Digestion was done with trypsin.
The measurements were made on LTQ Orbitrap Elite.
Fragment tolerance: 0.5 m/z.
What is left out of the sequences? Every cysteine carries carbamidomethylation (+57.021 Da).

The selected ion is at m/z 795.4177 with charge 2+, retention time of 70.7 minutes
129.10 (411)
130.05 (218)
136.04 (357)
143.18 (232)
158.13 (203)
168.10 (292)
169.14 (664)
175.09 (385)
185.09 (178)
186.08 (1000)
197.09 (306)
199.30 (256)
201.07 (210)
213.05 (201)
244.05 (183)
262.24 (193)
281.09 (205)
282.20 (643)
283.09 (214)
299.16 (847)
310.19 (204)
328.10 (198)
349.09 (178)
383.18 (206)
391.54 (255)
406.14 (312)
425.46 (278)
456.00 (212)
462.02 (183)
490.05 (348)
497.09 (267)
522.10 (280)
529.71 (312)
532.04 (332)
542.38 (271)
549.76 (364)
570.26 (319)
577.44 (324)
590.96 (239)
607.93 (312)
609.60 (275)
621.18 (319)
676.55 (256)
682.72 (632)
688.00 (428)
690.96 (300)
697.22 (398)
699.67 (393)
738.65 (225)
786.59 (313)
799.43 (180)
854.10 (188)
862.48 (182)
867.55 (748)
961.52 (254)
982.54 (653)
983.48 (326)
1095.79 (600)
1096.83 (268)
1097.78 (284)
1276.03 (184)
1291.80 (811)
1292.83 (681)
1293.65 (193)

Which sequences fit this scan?
1. QGLPVIDQSNLYSR (99%)

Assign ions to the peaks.
immonium Y = 136.04; a2 or y1-NH3 = 158.13; b2-H2O = 168.10; b2-NH3 = 169.14; y1 = 175.09; b2 = 186.08; y2 = 262.24; b3-H2O = 281.09; b3-NH3 = 282.20; b3 = 299.16; y3 or y7-H2O^2 = 425.46; parent-H2O^2 = 786.59; y7 = 867.55; y8 = 982.54; y8 isotope = 983.48; y9 = 1095.79; y9 isotope = 1096.83; y11 = 1291.80; y11 isotope = 1292.83